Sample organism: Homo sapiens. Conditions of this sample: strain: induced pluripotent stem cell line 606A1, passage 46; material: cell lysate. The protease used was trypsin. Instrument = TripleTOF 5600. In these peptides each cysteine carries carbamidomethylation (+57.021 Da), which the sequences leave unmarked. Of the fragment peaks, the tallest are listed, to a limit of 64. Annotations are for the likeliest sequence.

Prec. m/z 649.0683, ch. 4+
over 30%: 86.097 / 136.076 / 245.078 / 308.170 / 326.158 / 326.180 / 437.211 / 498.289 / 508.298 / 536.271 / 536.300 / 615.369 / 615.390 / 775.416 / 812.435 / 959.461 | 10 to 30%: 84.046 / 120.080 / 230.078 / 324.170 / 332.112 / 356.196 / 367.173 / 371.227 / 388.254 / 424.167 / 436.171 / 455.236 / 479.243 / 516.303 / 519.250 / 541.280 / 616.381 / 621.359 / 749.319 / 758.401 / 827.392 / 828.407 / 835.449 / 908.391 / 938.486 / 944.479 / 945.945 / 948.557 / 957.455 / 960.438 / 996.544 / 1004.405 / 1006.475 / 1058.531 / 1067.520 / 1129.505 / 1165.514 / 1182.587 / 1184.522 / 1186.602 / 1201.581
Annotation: y3 388.254; y5 615.390; y6 775.416; y7 938.486; y8 1067.520; b3 308.170; b4 437.211; b7 812.435; b8 959.461; b10 1201.581; b14^2 828.407; y3-NH3 371.227; y6-NH3 758.401; y9-NH3 1165.514; internal VQQ 356.196; immonium E-H2O 84.046; immonium L/I 86.097; immonium Y 136.076
Interpretation: HGLEVIYM[+15.9949]IEPIDEYCVQQLK
Chance of being right: 99%
Close rivals: none close
Mods: oxidation on M8
Theoretical neutral mass: 2592.2604 Da
Mass error: -6.3 ppm
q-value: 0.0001
Protein: Heat shock protein HSP 90-alpha (HSP90AA1, P07900)
Residues: 514-534